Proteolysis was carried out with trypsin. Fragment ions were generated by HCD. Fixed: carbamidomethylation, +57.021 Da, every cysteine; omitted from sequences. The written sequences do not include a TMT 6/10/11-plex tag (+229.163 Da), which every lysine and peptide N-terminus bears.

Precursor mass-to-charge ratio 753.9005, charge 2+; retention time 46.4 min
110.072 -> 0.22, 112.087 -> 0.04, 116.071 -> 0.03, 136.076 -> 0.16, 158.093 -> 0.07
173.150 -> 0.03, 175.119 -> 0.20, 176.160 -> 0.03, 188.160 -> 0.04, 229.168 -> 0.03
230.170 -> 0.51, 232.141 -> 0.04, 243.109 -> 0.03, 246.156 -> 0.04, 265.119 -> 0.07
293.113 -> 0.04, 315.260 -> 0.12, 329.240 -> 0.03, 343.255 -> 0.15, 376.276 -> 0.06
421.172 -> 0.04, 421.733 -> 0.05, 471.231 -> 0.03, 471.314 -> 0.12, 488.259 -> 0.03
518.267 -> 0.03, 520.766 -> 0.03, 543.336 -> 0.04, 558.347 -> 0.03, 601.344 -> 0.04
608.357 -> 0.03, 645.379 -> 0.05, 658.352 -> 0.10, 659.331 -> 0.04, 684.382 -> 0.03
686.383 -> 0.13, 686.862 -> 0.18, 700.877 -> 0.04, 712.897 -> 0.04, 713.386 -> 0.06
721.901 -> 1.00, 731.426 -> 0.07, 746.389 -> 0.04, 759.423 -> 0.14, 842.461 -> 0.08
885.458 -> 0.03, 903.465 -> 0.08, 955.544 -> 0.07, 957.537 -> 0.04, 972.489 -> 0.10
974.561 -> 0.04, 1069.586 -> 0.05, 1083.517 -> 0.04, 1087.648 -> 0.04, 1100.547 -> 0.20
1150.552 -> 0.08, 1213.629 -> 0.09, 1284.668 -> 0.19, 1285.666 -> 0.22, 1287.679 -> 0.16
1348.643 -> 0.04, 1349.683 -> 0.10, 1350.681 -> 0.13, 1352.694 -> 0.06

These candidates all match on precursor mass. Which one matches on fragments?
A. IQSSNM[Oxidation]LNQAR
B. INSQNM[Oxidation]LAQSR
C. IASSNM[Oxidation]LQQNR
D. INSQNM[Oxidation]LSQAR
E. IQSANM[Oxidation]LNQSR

A

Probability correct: 99%
Fragment matches: [(721.901, "parent-CH4SO²⁺"), (230.170, "whole tag"), (175.119, "y(1)"), (1100.547, "y(10)-CH4SO"), (343.255, "b(1)"), (759.423, "b(5)"), (315.260, "a(1)"), (471.314, "b(2)"), (972.489, "y(9)-CH4SO"), (842.461, "b(6)-CH4SO"), (731.426, "a(5)"), (955.544, "b(7)-CH4SO"), (158.093, "y(1)-NH3"), (645.379, "b(4)"), (1069.586, "b(8)-CH4SO"), (112.087, "imm(R-NH3)"), (246.156, "y(2)"), (601.344, "y(5)"), (885.458, "y(8)-CH4SO"), (558.347, "b(3)"), (471.231, "y(4)-NH3"), (684.382, "y(6)-CH4SO"), (488.259, "y(4)")]